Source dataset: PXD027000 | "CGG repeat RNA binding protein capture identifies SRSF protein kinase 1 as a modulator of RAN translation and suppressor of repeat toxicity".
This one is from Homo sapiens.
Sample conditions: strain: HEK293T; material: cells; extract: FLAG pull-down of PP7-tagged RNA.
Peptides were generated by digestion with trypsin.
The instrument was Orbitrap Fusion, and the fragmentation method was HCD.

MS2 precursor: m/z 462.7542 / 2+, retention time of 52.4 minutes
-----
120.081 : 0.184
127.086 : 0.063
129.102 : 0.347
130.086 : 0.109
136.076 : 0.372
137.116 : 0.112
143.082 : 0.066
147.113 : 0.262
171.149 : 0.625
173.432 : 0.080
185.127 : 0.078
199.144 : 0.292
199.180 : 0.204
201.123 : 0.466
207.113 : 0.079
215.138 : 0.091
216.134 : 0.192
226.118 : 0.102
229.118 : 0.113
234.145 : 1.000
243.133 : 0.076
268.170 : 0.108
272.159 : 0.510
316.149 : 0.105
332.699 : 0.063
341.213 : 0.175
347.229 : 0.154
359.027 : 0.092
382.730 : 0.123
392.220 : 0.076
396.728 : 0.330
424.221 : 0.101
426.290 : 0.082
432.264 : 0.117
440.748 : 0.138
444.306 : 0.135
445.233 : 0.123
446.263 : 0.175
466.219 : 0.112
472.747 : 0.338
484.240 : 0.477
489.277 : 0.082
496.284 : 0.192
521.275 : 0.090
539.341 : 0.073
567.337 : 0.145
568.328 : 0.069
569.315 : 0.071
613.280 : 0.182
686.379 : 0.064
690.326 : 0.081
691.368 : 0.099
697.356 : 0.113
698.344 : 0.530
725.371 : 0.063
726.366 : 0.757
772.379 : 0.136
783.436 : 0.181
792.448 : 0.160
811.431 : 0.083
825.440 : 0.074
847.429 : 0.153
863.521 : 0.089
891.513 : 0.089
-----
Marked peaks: 171.15 (a_2), 185.13 (y_1), 199.14 (b_2), 272.16 (y_2), 484.24 (y_4), 613.28 (y_5), 726.37 (y_6), 825.44 (y_7)
ID: VVLEPDSR(+10.01) (99%)
Formula: C33[13C]6H67N7[15N]4O14 | Precursor mass error: -1.4 ppm | Matched intensity: 25% | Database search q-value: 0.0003 | From protein: RNA-binding protein 27 (RBM27, Q9P2N5) | Order not fixed by the main ion series: P5-D6